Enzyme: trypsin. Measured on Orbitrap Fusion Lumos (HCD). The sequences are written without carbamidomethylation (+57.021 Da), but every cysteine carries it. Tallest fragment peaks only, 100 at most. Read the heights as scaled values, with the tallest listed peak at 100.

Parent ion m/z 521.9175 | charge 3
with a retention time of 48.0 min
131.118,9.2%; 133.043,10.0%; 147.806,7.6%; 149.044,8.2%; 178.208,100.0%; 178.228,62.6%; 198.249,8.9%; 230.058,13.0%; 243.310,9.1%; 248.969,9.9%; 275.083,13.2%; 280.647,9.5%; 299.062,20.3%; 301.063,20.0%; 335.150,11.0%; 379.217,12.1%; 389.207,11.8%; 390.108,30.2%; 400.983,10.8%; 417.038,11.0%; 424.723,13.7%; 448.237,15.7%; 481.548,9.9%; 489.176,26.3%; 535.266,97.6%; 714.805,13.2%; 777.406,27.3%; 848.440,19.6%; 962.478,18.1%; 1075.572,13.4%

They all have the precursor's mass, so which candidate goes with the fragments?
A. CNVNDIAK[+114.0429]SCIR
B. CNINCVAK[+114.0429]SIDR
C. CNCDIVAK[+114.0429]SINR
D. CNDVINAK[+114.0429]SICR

Answer: D, CNDVINAK[+114.0429]SICR. Matched fragment ions of the b and y series: 7 for A, 1 for B, 1 for C and 12 for D.

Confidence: very strong
Labelled peaks:
133.043	a(1)+
275.083	b(2)+
335.150	y(2)+
389.207	y(5)++
390.108	b(3)+
424.723	y(6)++
448.237	y(3)+
489.176	b(4)+
535.266	y(4)+
777.406	y(5)+
848.440	y(6)+
962.478	y(7)+
1075.572	y(8)+